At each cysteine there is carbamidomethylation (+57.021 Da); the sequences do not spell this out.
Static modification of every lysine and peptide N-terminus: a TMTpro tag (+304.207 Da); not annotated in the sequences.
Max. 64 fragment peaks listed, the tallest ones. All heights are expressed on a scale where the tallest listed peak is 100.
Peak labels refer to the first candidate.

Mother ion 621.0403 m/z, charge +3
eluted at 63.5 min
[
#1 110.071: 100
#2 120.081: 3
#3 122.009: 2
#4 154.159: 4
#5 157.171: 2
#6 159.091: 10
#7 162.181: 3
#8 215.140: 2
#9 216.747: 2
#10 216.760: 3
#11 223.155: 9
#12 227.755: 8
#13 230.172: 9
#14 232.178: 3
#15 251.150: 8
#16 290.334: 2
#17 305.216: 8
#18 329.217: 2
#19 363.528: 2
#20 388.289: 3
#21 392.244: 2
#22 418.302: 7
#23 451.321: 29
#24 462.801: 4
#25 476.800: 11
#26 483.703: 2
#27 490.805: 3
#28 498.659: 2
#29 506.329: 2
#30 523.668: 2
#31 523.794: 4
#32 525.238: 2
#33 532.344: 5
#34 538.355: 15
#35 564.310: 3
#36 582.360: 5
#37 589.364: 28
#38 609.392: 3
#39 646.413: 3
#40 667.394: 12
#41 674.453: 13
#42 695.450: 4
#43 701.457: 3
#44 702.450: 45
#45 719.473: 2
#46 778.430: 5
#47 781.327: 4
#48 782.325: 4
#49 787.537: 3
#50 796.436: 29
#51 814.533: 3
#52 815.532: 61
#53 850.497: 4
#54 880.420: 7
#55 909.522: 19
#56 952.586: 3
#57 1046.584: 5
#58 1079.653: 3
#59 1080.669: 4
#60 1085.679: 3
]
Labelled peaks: {"y1 +K": 451.321, "y2 +S": 538.355, "y3 +E": 667.394, "y4 +E": 796.436, "y5 +I": 909.522, "y6 +H": 1046.584, "y6++": 523.794, "b1 +L": 418.302, "b2 +N": 532.344, "b3 +G": 589.364, "b4 +I": 702.450, "b5 +L": 815.532, "b6 +H": 952.586, "b6++": 476.800, "y4-H2O": 778.430, "a4": 674.453, "a5": 787.537, "int(LH-CO)": 223.155, "int(LH)": 251.150, "imm(H)": 110.071, "whole tag": 305.216}
Suggested sequence: LNGILHIEESK, 99%
PTMs: only the fixed ones
Formula: C71[13C]14H143N17[15N]4O24
Calculated mass: 1860.0966 Da
Matched intensity: 76%
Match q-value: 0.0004
Protein match: Fanconi anemia group J protein (BRIP1, Q9BX63)
Stretches of unproven order: none

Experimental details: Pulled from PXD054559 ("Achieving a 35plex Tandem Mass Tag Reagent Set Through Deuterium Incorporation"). The sample derives from Homo sapiens. Enzyme: trypsin. Method used for fragmentation: HCD.